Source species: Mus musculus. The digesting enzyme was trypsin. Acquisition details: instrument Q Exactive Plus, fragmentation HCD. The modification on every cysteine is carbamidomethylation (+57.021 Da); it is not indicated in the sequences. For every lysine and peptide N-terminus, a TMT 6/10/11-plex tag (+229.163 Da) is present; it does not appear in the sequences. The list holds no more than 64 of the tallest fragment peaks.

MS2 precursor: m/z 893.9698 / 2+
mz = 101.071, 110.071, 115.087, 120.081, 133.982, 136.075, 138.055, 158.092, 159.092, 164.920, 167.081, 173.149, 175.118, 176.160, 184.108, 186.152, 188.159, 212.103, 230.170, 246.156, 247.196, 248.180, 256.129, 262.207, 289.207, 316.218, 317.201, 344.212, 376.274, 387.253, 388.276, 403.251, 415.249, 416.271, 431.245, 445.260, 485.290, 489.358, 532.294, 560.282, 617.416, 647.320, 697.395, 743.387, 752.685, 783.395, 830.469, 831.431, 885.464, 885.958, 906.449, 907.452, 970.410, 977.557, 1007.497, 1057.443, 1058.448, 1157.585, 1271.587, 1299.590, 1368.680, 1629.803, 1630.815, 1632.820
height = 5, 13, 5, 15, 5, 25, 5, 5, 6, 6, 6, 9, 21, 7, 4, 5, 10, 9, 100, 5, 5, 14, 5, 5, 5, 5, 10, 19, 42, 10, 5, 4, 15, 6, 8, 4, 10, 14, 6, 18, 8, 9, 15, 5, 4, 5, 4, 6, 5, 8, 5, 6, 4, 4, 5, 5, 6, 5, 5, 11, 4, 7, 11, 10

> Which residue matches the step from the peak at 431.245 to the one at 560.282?
Delta = 129.037; match: glutamate (E) (residue mass 129.043).

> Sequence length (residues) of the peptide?
Residue count: 11.

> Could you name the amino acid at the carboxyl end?
Lysine, K.

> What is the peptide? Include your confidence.
SNESYCSLQIK
Confidence: confident

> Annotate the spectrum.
[(230.170, "intact tag"), (376.274, "y1"), (136.075, "imm Y"), (560.282, "b3"), (489.358, "y2"), (317.201, "b1"), (647.320, "b4"), (431.245, "b2"), (617.416, "y3"), (1058.448, "b7+i"), (532.294, "a3"), (101.071, "imm Q"), (1057.443, "b7"), (289.207, "a1"), (885.464, "precursor-NH3(2+)"), (977.557, "y6"), (970.410, "b6"), (403.251, "a2")]

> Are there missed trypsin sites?
Missed sites: 0.